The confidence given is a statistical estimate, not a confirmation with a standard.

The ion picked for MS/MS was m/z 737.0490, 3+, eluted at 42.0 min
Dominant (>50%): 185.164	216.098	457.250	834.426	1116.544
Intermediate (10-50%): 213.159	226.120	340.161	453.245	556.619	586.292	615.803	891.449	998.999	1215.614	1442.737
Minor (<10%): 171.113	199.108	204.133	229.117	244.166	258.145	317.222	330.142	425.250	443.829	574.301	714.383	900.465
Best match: LVSQNPQNLVSEWKEPQGR (prob. 99%)
Mods: none
Matched intensity: 88%
Cleavages seen: 10 of 18
Protein's organism: Xenopus laevis
Interpreted peaks:
- 457.250: y4+
- 586.292: y5+
- 714.383: y6+
- 900.465: y7+
- 1116.544: y9+
- 1215.614: y10+
- 1442.737: y12+
- 834.426: y14++
- 891.449: y15++
- 998.999: y17++
- 213.159: b2+
- 185.164: a2+
- 216.098: SQ internal
- 226.120: PQ internal
- 258.145: KE internal
- 330.142: SQN internal
- 340.161: QNP internal
- 453.245: PQNL internal

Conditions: The sample derives from Xenopus laevis. Proteins trypsin-digested overnight, desalted on ZipTip C18; nanoLC (50 cm PepMap C18, 98 min gradient) on Q Exactive Plus, full scan 70,000 resolution, HCD Top20 data-dependent MS/MS. The sample was digested using trypsin. The peptides were measured on Q Exactive Plus.